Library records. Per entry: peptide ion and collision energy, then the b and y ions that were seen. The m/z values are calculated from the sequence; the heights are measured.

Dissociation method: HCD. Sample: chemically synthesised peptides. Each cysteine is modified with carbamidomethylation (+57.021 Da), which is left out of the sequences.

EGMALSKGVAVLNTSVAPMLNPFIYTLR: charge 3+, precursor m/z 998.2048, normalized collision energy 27
175.119, 4 <y1>
187.071, 3 <b2>
288.203, 2 <y2>
318.112, 6 <b3>
359.184, 2 <b7 2+>
389.149, 7 <b4>
389.251, 8 <y3>
455.263, 3 <y7 2+>
472.747, 2 <b10 2+>
502.233, 10 <b5>
512.285, 2 <y8 2+>
522.281, 9 <b11 2+>
552.314, 17 <y4>
568.827, 1 <y9 2+>
578.823, 9 <b12 2+>
589.265, 3 <b6>
634.347, 1 <y10 2+>
635.845, 15 <b13 2+>
665.398, 3 <y5>
682.873, 69 <y11 2+>
686.369, 26 <b14 2+>
717.360, 4 <b7>
718.392, 29 <y12 2+>
729.885, 7 <b15 2+>
767.926, 1 <y13 2+>
774.381, 2 <b8>
779.419, 2 <b16 2+>
812.466, 2 <y6>
814.937, 5 <b17 2+>
863.464, 2 <b18 2+>
873.450, 9 <b9>
909.519, 36 <y7>
928.984, 1 <b19 2+>
944.487, 9 <b10>
985.526, 1 <b20 2+>
1023.562, 24 <y8>
1042.548, 1 <b21 2+>
1043.555, 19 <b11>
1136.646, 10 <y9>
1138.627, 4 <y21 2+>
1156.639, 12 <b12>
1267.687, 4 <y10>
1270.682, 4 <b13>
1364.740, 100 <y11>
1371.730, 2 <b14>
1435.777, 29 <y12>
1458.762, 2 <b15>
1534.845, 5 <y13>
1557.830, 4 <b16>
1621.877, 2 <y14>
1628.868, 7 <b17>
1722.925, 1 <y15>

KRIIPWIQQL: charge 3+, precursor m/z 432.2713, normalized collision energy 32
132.102, 60 <y1>
256.189, 4 <b4 2+>
260.160, 5 <y2>
285.203, 5 <b2>
304.716, 13 <b5 2+>
397.755, 75 <b6 2+>
454.297, 50 <b7 2+>
511.371, 48 <b4>
518.327, 14 <b8 2+>
794.504, 100 <b6>
907.588, 32 <b7>
1035.646, 8 <b8>

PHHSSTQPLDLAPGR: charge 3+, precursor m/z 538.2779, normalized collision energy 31
165.100, 4 <y3 2+>
175.119, 8 <y1>
230.109, 4 <b4 2+>
232.140, 1 <y2>
235.119, 11 <b2>
273.625, 2 <b5 2+>
324.148, 3 <b6 2+>
329.193, 38 <y3>
372.178, 7 <b3>
388.178, 46 <b7 2+>
400.230, 36 <y4>
419.743, 53 <y8 2+>
436.704, 26 <b8 2+>
459.210, 5 <b4>
493.246, 7 <b9 2+>
513.314, 43 <y5>
546.242, 4 <b5>
550.760, 19 <b10 2+>
607.302, 4 <b11 2+>
628.341, 100 <y6>
647.290, 7 <b6>
741.425, 17 <y7>
775.348, 48 <b7>
838.478, 43 <y8>
1100.512, 3 <b10>

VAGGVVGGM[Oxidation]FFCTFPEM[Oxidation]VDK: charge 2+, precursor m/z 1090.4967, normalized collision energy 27
147.113, 5 <y1>
228.134, 2 <b3>
262.140, 12 <y2>
285.156, 13 <b4>
361.208, 8 <y3>
384.224, 34 <b5>
483.293, 13 <b6>
508.244, 9 <y4>
540.314, 3 <b7>
597.336, 4 <b8>
637.286, 3 <y5>
734.339, 100 <y6>
744.371, 6 <b9>
881.407, 19 <y7>
891.439, 6 <b10>
898.888, 3 <y15 2+>
982.455, 15 <y8>
1038.508, 5 <b11>
1142.486, 21 <y9>
1289.554, 16 <y10>
1436.622, 13 <y11>
1446.654, 5 <b14>
1640.679, 5 <y13>
1697.701, 18 <y14>

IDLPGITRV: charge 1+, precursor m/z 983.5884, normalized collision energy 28
342.202, 1 <b3>
496.277, 1 <b5>
609.361, 1 <b6>
642.393, 4 <y6>
755.477, 100 <y7>
866.509, 2 <b8>

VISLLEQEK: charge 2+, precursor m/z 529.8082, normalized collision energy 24
147.113, 8 <y1>
213.160, 53 <b2>
300.192, 9 <b3>
404.214, 3 <y3>
413.276, 4 <b4>
423.732, 5 <y7 2+>
480.274, 5 <y8 2+>
526.360, 2 <b5>
533.257, 12 <y4>
646.341, 17 <y5>
759.425, 8 <y6>
846.457, 100 <y7>
912.504, 2 <b8>
959.541, 4 <y8>

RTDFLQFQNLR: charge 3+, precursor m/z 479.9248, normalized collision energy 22
175.119, 4 <y1>
260.629, 2 <b4 2+>
265.656, 4 <y4 2+>
288.203, 4 <y2>
317.171, 20 <b5 2+>
339.190, 21 <y5 2+>
373.183, 9 <b3>
381.201, 12 <b6 2+>
402.246, 24 <y3>
403.219, 6 <y6 2+>
454.735, 4 <b7 2+>
459.761, 1 <y7 2+>
518.764, 1 <b8 2+>
520.251, 100 <b4>
530.305, 45 <y4>
575.786, 1 <b9 2+>
632.328, 1 <b10 2+>
633.336, 64 <b5>
677.373, 89 <y5>
761.394, 41 <b6>
805.432, 26 <y6>
908.462, 4 <b7>
918.516, 1 <y7>
1036.521, 1 <b8>

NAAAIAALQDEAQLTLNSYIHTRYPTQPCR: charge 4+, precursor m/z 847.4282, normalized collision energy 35
175.119, 59 <y1>
186.087, 93 <b2>
257.124, 100 <b3>
328.162, 57 <b4>
432.202, 22 <y3>
441.246, 24 <b5>
714.862, 12 <y11 2+>
758.361, 14 <y6>
796.394, 22 <y12 2+>
839.910, 15 <y13 2+>
896.931, 25 <y14 2+>
909.468, 12 <b25 3+>
921.425, 12 <y7>
953.473, 38 <y15 2+>
1003.997, 60 <y16 2+>
1060.539, 58 <y17 2+>
1124.568, 36 <y18 2+>
1160.087, 33 <y19 2+>
1224.608, 28 <y20 2+>
1282.122, 36 <y21 2+>

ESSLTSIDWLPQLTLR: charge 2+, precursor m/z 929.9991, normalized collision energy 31
175.119, 6 <y1>
288.203, 3 <y2>
304.114, 7 <b3>
389.251, 7 <y3>
417.198, 6 <b4>
727.446, 100 <y6>
833.389, 3 <b8>
840.530, 32 <y7>
1019.468, 3 <b9>
1026.609, 35 <y8>
1141.636, 65 <y9>
1254.720, 20 <y10>
1341.753, 35 <y11>
1442.800, 22 <y12>

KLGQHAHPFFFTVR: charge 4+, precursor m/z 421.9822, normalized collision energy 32
175.119, 37 <y1>
188.121, 1 <y3 2+>
242.186, 1 <b2>
261.655, 4 <y4 2+>
274.187, 26 <y2>
282.666, 3 <b5 2+>
375.235, 100 <y3>
386.714, 39 <b7 2+>
435.241, 17 <b8 2+>
457.250, 4 <y7 2+>
508.775, 24 <b9 2+>
522.303, 92 <y4>
564.325, 4 <b5>
582.309, 7 <b10 2+>
635.362, 15 <b6>
669.372, 69 <y5>
722.368, 2 <y12 2+>
772.421, 26 <b7>
816.440, 22 <y6>
913.493, 10 <y7>

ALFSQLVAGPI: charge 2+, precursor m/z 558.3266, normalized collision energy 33
132.102, 26 <y1>
185.128, 19 <b2>
229.155, 100 <y2>
286.176, 32 <y3>
332.197, 10 <b3>
357.213, 11 <y4>
456.282, 6 <y5>
547.287, 9 <b5>
660.372, 11 <b6>
759.440, 7 <b7>

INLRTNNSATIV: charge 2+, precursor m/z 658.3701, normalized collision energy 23
118.086, 1 <y1>
228.134, 6 <b2>
231.170, 41 <y2>
332.218, 9 <y3>
341.218, 1 <b3>
403.255, 2 <y4>
413.730, 1 <b7 2+>
457.246, 8 <b8 2+>
492.765, 16 <b9 2+>
497.319, 4 <b4>
543.289, 90 <b10 2+>
598.367, 1 <b5>
599.831, 24 <b11 2+>
712.410, 3 <b6>
826.453, 9 <b7>
913.485, 10 <b8>
975.522, 2 <y9>
984.522, 44 <b9>
1085.570, 100 <b10>
1088.606, 5 <y10>
1198.654, 7 <b11>
1202.649, 1 <y11>